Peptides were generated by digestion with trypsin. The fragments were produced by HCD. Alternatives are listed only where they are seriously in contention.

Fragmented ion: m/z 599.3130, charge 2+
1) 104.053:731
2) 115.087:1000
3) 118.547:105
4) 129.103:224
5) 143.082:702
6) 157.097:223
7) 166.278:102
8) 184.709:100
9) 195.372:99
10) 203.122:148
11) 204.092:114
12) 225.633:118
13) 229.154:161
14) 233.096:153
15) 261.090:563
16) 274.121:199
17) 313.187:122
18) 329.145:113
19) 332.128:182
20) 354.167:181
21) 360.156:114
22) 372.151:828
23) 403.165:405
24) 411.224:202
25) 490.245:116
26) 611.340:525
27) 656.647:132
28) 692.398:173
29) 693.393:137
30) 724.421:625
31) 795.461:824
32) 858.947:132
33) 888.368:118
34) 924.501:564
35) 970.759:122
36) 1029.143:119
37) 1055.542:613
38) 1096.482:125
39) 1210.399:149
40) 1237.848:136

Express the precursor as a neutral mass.
Result 1196.611 Da; calc: (m/z − 1.00728) × 2.

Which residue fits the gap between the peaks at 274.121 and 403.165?
The peaks are 129.044 apart, matching glutamate (E) with residue mass 129.043.

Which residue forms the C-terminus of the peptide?
Lysine, i.e. K.

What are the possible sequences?
1) [Carbamyl]-VMEALSLYTK (0.99)

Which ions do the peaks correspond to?
104.05 immonium M | 115.09 a1 | 129.10 y1-H2O | 143.08 b1 | 233.10 internal ME-CO | 261.09 internal ME | 274.12 b2 | 332.13 internal MEA | 403.17 b3 | 411.22 y3 | 611.34 y5 | 724.42 y6 | 795.46 y7 | 924.50 y8 | 1055.54 y9

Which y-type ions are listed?
y3, y5, y6, y7, y8 and y9.

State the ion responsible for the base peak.
The signal at m/z 115.087 corresponds to a1, namely the first residue (V), charge 1+, minus CO.